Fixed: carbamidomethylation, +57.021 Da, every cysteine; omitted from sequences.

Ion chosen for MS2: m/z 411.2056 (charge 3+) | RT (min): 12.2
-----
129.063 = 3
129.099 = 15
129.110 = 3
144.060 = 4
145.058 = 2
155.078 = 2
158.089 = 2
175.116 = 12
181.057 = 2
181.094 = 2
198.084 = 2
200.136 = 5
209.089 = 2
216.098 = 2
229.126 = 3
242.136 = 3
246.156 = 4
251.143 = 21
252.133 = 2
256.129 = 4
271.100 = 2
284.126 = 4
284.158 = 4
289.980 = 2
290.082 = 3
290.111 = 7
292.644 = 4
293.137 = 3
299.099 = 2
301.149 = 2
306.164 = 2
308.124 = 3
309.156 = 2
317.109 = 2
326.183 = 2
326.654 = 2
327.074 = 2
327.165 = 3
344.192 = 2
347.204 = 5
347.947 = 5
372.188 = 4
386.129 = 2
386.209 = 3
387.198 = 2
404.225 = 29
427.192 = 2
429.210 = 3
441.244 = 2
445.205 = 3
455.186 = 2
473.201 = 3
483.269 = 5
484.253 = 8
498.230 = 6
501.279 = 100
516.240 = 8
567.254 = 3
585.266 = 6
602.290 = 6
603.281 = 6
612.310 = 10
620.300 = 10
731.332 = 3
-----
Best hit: AKGN(deam)GSSQPGTAR
Posterior probability: 95%
Alternative assignments: n/a
Modified residues: deamidation on N4
Precursor error: -0.2 ppm
Backbone bonds with an ion: 8 of 12
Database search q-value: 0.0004
Protein: Ras-related protein Rab-21 (RAB21, Q9UL25)
Protein positions: 190-202
Protein's organism: Homo sapiens
Peaks accounted for:
  246.156 y2
  347.204 y3
  404.225 y4
  501.279 y5
  251.143 y5 2+
  200.136 b2
  372.188 b4
  429.210 b5
  516.240 b6
  731.332 b8
  229.126 y2-NH3
  387.198 y4-NH3
  483.269 y5-H2O
  484.253 y5-NH3
  242.136 y5-H2O 2+
  612.310 y6-NH3
  306.164 y6-H2O 2+
  498.230 b6-H2O
  585.266 b7-H2O
  293.137 b7-H2O 2+
  344.192 a4
  216.098 int(SQ)
  256.129 int(PGT)
  301.149 int(KGN(deam))
  317.109 int(GN(deam)GS)
  327.165 int(PGTA)

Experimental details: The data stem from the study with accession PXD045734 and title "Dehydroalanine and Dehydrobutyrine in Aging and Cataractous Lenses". Taxonomy: Homo sapiens. The study quantifies dehydroalanine and dehydrobutyrine modifications on human lens proteins as a function of donor age and age-related nuclear cataract. Lenses from donors of different age groups, with or without cataract, were dissected into regions and fractionated by solubility before label-free proteomics. Conditions of this sample: material: lens fiber cells; extract: urea-insoluble fraction. The digesting enzyme was trypsin. Run on Q Exactive, fragmented with HCD.